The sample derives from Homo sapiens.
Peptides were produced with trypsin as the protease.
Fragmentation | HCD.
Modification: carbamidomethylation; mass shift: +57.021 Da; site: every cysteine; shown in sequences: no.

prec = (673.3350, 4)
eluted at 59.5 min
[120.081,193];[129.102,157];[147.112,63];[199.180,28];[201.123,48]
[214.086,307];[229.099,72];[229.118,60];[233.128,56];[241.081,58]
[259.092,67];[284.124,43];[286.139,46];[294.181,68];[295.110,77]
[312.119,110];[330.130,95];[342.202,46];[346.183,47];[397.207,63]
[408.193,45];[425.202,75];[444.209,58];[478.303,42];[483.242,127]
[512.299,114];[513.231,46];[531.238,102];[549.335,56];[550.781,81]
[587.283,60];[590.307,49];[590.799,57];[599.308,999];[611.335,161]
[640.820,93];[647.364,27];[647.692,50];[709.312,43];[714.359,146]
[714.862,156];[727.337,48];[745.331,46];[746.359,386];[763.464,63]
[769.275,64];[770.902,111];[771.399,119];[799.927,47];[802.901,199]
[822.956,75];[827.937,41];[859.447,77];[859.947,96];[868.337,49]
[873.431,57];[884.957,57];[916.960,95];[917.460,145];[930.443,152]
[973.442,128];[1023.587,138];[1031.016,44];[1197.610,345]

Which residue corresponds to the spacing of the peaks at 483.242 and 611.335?
The step is 128.093; lysine (K) has residue mass 128.095 and matches it.

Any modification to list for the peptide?
Yes. To be listed: oxidation on M14.

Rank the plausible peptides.
- EEALSTGGLDLIFM(+15.99)PGLGFDKHGNR	almost certain, 99%

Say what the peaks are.
346.18 → y3
483.24 → y4
611.34 → y5
873.43 → y7
930.44 → y8
550.78 → y10++
1197.61 → y11
599.31 → y11++
746.36 → y13++
802.90 → y14++
859.45 → y15++
916.96 → y16++
259.09 → b2
330.13 → b3
745.33 → b8
973.44 → b10
590.31 → y11-H2O++
590.80 → y11-NH3++
714.36 → y13-CH4SO++
770.90 → y14-CH4SO++
884.96 → y16-CH4SO++
241.08 → b2-H2O
312.12 → b3-H2O
425.20 → b4-H2O
201.12 → int LS
229.12 → int LD
286.14 → int GLD
295.11 → int FM(+15.99)
342.20 → int LDL
408.19 → int IFM(+15.99)
587.28 → int PGLGFD
120.08 → Imm-F
714.86 → y13-CH4SO++ M+1
771.40 → y14-CH4SO++ M+1
859.95 → y15++ M+1
917.46 → y16++ M+1

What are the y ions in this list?
y3, y4, y5, y7, y8, y10, y11, y13, y14, y15 and y16.